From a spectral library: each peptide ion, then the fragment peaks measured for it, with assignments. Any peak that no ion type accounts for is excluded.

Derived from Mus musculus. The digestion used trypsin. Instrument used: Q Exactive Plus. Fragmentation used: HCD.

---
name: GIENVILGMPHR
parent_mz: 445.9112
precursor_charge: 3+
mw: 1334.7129
peak_mz: [102.06,104.05,110.07,143.12,171.11,175.12,205.12,312.18,325.15,343.16,392.20,409.23,540.27,597.29,710.37,823.46]
ab: [172,97,206,999,182,275,68,52,128,163,90,373,61,628,595,264]
assignment: ["imm E","imm M","imm H","a2","b2","y1","y3 2+","y2","internal-ENV-H2O","internal-ENV","y3-NH3","y3","y4","y5","y6","y7"]
Estimated probability: 0.99